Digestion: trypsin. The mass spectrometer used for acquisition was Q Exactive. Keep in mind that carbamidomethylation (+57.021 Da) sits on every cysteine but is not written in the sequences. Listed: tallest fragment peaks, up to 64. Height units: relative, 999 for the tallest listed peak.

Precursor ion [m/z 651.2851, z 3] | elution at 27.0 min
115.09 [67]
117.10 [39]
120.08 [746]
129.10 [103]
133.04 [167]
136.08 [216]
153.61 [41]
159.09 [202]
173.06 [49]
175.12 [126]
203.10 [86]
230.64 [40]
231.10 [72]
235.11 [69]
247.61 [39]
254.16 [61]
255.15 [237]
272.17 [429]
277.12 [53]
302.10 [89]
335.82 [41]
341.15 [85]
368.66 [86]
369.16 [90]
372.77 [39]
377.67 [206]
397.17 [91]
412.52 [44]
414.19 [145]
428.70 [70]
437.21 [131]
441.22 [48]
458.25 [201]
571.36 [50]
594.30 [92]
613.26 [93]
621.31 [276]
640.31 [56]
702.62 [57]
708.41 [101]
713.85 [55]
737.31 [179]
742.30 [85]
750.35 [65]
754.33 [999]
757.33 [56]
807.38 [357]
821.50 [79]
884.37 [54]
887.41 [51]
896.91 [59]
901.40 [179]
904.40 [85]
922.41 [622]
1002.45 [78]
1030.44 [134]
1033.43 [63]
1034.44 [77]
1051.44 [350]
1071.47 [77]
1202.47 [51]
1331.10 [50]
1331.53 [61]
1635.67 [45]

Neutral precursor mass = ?
1950.833 Da, found by subtracting 1.00728 from the m/z and multiplying the difference by 3.

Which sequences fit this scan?
1. CPRPQDFEN(deam)GEYWPR - 99%

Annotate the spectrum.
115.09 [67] ?
117.10 [39] ?
120.08 [746] F immonium
129.10 [103] ?
133.04 [167] a1
136.08 [216] Y immonium
153.61 [41] ?
159.09 [202] W immonium
173.06 [49] internal N(deam)G
175.12 [126] y1
203.10 [86] ?
230.64 [40] ?
231.10 [72] ?
235.11 [69] ?
247.61 [39] b4-NH3++
254.16 [61] y2-H2O
255.15 [237] y2-NH3
272.17 [429] y2
277.12 [53] internal FE
302.10 [89] internal EN(deam)G
335.82 [41] ?
341.15 [85] internal PQD
368.66 [86] b6-H2O++
369.16 [90] b6-NH3++
372.77 [39] ?
377.67 [206] b6++
397.17 [91] b3-NH3
412.52 [44] ?
414.19 [145] b3
428.70 [70] ?
437.21 [131] ?
441.22 [48] y3-NH3
458.25 [201] y3
571.36 [50] ?
594.30 [92] internal PRPQD
613.26 [93] ?
621.31 [276] y4
640.31 [56] ?
702.62 [57] ?
708.41 [101] ?
713.85 [55] ?
737.31 [179] b6-NH3
742.30 [85] ?
750.35 [65] y5
754.33 [999] b6
757.33 [56] ?
807.38 [357] y6
821.50 [79] ?
884.37 [54] b7-NH3
887.41 [51] y14-H2O++
896.91 [59] ?
901.40 [179] b7
904.40 [85] y7-H2O
922.41 [622] y7
1002.45 [78] a8
1030.44 [134] b8
1033.43 [63] y8-H2O
1034.44 [77] y8-H2O M+1
1051.44 [350] y8
1071.47 [77] ?
1202.47 [51] ?
1331.10 [50] ?
1331.53 [61] b11
1635.67 [45] ?

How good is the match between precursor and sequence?
The m/z calculates to 651.2846, so the error is +0.8 ppm.

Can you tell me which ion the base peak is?
m/z 754.33: b6, the first 6 residues (CPRPQD), charge 1+.